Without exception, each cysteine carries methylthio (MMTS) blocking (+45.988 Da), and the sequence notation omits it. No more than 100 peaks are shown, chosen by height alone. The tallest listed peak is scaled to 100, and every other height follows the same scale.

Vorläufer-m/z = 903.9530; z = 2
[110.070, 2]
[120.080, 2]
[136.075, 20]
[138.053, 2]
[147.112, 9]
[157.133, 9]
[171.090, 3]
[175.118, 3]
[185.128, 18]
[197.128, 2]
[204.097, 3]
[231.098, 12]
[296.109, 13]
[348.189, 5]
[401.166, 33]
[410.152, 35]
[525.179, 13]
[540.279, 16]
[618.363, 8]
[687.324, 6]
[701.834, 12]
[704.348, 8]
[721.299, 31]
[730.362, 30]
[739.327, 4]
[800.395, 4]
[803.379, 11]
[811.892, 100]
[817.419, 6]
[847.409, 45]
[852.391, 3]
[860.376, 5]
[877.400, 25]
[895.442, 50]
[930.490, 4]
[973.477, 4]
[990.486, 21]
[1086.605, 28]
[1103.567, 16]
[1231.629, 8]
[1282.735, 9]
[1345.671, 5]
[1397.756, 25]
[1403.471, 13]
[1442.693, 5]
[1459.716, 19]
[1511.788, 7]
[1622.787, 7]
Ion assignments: 147.11 y1 +K, 296.11 y2 +C, 410.15 y3 +N, 525.18 y4 +D, 721.30 y6 +PV, 877.40 y7 +R, 990.49 y8 +L, 1103.57 y9 +I, 1231.63 y10 +Q, 1345.67 y11 +N, 1459.72 y13 +GG, 730.36 y13^2+, 1622.79 y14 +Y, 811.89 y14^2+, 847.41 y15^2+ +A, 185.13 b2 +IA, 348.19 b3 +Y, 817.42 b8, 1086.61 b10 +LR, 1282.74 b12 +PV, 1397.76 b13 +D, 1511.79 b14 +N, 860.38 y7-NH3, 1442.69 y13-NH3, 803.38 y14-NH3^2+, 800.40 b8-NH3, 157.13 a2, 895.44 parent-NH3^2+, 197.13 PV internal, 136.08 immonium Y
Possible identities:
1) IAYGGNQILRPVDNCK (0.99)
Mods: only the fixed ones; Molecular formula: C77H127N23O23S2; Calculated monoisotopic mass: 1805.8917 Da; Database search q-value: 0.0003; Protein: PAZ domain-containing protein (HPBE_LOCUS14784, A0A183G0Y0); Organism: Heligmosomoides polygyrus

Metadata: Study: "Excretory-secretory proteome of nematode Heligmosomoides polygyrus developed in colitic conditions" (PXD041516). Biological source: Heligmosomoides polygyrus bakeri. Sample details: material: excretory-secretory products; time: L4 stage (6 days post infection). The digestion used trypsin. MS used: LTQ Orbitrap Elite.